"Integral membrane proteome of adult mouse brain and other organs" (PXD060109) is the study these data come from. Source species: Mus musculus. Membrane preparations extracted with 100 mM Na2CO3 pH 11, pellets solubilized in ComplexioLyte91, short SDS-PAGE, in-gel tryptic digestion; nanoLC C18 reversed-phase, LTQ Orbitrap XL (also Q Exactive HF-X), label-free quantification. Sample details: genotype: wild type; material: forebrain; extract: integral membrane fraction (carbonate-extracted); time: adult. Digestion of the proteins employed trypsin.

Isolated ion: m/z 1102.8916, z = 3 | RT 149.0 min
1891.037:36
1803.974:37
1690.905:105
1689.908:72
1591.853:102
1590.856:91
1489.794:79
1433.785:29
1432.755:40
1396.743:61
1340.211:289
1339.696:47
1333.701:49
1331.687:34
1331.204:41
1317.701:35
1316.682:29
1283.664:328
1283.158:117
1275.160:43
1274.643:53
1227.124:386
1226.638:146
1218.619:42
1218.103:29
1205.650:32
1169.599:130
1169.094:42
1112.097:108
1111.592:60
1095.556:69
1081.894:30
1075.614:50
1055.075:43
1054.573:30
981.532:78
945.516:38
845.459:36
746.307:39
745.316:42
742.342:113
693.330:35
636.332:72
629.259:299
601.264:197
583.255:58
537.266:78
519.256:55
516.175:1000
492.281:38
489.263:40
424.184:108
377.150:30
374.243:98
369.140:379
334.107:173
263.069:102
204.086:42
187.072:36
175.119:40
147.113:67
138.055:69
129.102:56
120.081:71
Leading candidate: [-17.0265]-QAADM[+15.9949]ILLDDNFASIVTGVEEGRLIFDNLK (99%)
Elemental formula: C146H232N36O49S
Mass error: +1.2 ppm
Share of listed intensity explained: 69%
Cleavages seen: 19 of 29
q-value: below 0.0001
Neutral mass: 3305.653 Da
Annotated peaks: 120.081 imm F, 129.102 y1-H2O, 147.113 y1, 187.072 AD internal, 263.069 DM[+15.9949] internal, 334.107 ADM[+15.9949] internal, 369.140 b4, 374.243 y3, 489.263 y4, 516.175 b5, 601.264 a6, 629.259 b6, 636.332 y5, 742.342 b7, 845.459 y15²⁺, 945.516 y17²⁺, 1054.573 y19²⁺, 1055.075 y19²⁺ 13C, 1075.614 y9, 1111.592 y20²⁺, 1112.097 y20²⁺ 13C, 1169.094 y21²⁺, 1218.103 y22-NH3²⁺, 1226.638 y22²⁺, 1274.643 y23-NH3²⁺, 1283.158 y23²⁺, 1283.664 y23²⁺ 13C, 1316.682 y11-NH3, 1331.204 y24-NH3²⁺, 1333.701 y11, 1339.696 y24²⁺, 1432.755 y12, 1489.794 y13, 1590.856 y14, 1591.853 y14 13C, 1689.908 y15, 1690.905 y15 13C